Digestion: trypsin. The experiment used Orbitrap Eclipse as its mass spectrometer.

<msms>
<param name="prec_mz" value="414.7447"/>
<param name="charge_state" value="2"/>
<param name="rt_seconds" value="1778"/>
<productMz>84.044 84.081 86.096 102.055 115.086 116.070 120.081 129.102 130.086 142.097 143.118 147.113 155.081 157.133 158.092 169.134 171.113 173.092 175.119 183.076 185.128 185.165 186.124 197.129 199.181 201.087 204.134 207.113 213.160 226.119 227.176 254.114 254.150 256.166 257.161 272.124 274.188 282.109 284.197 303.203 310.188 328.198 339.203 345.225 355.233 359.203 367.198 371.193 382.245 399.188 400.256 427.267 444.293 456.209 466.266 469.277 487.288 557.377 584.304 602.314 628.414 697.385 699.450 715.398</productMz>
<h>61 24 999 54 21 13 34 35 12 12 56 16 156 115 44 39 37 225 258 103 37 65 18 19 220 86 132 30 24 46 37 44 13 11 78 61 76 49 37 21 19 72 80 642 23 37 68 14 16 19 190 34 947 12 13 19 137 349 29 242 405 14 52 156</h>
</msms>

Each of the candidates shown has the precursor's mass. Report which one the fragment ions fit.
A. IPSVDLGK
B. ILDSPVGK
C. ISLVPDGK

B, i.e. ILDSPVGK.

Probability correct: 99%
Fragment assignments:
86.096  L/I immonium
602.314  y6
199.181  a2
400.256  y4
715.398  y7
487.288  y5
204.134  y2
227.176  b2
129.102  y1-H2O
584.304  y6-H2O
84.081  K-NH3 immonium
303.203  y3
399.188  internal DSPV
469.277  y5-H2O
186.124  y2-H2O
382.245  y4-H2O
147.113  y1
697.385  y7-H2O
254.150  internal PVG
130.086  y1-NH3
Looks chimeric with: EAALVAVR (2+), giving y1 175.119, b2 201.087, b3 272.124, y2 274.188, y3 345.225, y4 444.293, y5 557.377, y6 628.414, y7 699.450